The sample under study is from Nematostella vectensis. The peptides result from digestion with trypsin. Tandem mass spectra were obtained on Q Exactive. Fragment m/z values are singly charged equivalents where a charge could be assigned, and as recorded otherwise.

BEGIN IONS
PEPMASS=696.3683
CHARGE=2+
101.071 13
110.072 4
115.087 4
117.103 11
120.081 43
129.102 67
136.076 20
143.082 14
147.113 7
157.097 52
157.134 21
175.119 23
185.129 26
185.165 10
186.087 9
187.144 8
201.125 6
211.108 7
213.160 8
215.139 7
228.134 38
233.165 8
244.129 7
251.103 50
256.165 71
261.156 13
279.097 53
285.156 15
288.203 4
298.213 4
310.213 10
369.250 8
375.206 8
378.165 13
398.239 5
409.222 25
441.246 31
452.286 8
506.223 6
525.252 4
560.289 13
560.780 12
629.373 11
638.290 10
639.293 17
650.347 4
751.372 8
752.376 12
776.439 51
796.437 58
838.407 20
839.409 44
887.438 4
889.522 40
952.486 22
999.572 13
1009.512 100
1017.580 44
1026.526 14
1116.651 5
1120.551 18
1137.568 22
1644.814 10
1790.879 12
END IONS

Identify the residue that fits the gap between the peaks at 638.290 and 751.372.
Spacing 113.082 -> leucine or isoleucine (L/I), residue mass 113.084.

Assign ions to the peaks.
101.071 -> imm Q, 120.081 -> imm F, 129.102 -> a1, 157.097 -> b1, 175.119 -> y1, 256.165 -> b2, 285.156 -> VQG internal, 398.239 -> VQGL internal, 409.222 -> y3, 441.246 -> b4, 638.290 -> y5, 751.372 -> y6, 838.407 -> y7

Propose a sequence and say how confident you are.
[Carbamyl]-IVQGLSINDFSR
Probability: 90%

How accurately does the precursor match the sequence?
Theoretical m/z = 696.3675, thus error = +1.1 ppm.

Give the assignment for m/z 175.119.
Peak at m/z 175.119, assigned y1: the last residue (R), charge 1+.